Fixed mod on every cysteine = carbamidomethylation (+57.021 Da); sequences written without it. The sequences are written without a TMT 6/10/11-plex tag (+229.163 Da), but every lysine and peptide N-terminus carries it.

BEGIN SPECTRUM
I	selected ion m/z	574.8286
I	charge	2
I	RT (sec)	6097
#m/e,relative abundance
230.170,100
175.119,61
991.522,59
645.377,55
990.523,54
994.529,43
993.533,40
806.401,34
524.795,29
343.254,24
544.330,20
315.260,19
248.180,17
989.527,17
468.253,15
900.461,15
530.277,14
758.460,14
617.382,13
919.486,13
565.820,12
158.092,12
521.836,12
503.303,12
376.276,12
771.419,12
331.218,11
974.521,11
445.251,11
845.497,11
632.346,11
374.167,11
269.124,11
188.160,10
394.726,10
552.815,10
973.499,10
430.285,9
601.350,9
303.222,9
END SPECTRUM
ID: ISNTISER - 99%
Modifications: only the fixed ones; Chemical formula: C45[13C]4H86N13[15N]O17; Precursor mass error: +2.3 ppm; Matched intensity: 45%; Neutral mass: 1147.643 Da
Annotated peaks: 175.12 [y1+ +R]; 806.40 [y7+]; 343.25 [b1+ +I]; 430.29 [b2+ +S]; 544.33 [b3+ +N]; 645.38 [b4+ +T]; 758.46 [b5+ +I]; 845.50 [b6+ +S]; 158.09 [y1-NH3+]; 374.17 [y3-NH3+]; 315.26 [a1+]; 617.38 [a4+]; 565.82 [precursor-H2O++]; 230.17 [whole tag]

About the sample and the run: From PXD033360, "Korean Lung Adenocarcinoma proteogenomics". Material from Homo sapiens was analysed. Recorded for this sample: material: lung tissue; clinical group: never-smoker lung adenocarcinoma without EGFR or ALK alteration; extract: tryptic peptides, high-pH reversed-phase fraction, global proteome; fraction: 13. Proteolysis was carried out with trypsin. How were the spectra acquired? On Q Exactive, using HCD.